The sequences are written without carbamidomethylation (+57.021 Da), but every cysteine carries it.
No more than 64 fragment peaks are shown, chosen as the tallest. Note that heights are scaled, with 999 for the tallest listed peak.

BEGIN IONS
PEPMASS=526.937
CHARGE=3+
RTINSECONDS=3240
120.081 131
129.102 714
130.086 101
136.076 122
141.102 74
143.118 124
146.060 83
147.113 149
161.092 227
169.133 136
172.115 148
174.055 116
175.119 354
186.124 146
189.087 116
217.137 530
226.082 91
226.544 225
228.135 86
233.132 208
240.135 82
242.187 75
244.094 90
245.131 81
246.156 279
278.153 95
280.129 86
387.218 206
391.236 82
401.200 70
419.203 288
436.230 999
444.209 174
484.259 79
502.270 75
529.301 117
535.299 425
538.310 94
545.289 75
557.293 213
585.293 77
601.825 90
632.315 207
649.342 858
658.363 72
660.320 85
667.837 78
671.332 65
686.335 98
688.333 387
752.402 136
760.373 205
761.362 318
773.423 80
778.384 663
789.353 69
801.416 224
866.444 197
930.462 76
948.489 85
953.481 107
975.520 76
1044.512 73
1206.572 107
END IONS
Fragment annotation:
y(1)+ +R: 175.119
y(2)+ +A: 246.156
y(3)+ +W[+3.9949]: 436.230
y(4)+ +V: 535.299
y(5)+ +N: 649.342
y(6)+ +E: 778.384
y(8)+ +GI: 948.489
y(10)+ +EE: 1206.572
y(11)++ +K: 667.837
b(2)+ +ML: 245.131
b(4)+ +KE: 502.270
b(6)+ +EG: 688.333
b(7)+ +I: 801.416
b(8)+ +E: 930.462
b(9)+ +N: 1044.512
y(3)-NH3+: 419.203
y(5)-NH3+: 632.315
y(6)-H2O+: 760.373
y(6)-NH3+: 761.362
b(4)-H2O+: 484.259
a(2)+: 217.137
a(7)+: 773.423
EN-H2O internal: 226.082
LK internal: 242.187
EN internal: 244.094
KEEG internal: 444.209
Ranking:
1. MLKEEGIENVW[+3.9949]AR	0.90
PTMs: oxidation to kynurenine on W11
Elemental formula: C68H111N19O22S
Calculated monoisotopic mass: 1577.7872 Da
Explained intensity: 58%
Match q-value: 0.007
From protein: Serine-pyruvate aminotransferase/archaeal aspartate aminotransferase (Ferpe_0342, H9UAE0)
Species: Fervidobacterium pennivorans
Neutral mass: 1577.789 Da

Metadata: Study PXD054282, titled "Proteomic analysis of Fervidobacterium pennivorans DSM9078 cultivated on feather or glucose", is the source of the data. In terms of species, the sample is from Fervidobacterium pennivorans DSM 9078. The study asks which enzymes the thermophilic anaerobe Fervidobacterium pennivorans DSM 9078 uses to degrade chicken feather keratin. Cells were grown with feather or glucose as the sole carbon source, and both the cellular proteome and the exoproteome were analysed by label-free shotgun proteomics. Recorded for this sample: strain: DSM 9078; genome: CP003260. Digested with trypsin. The spectra were recorded on Orbitrap Exploris 480.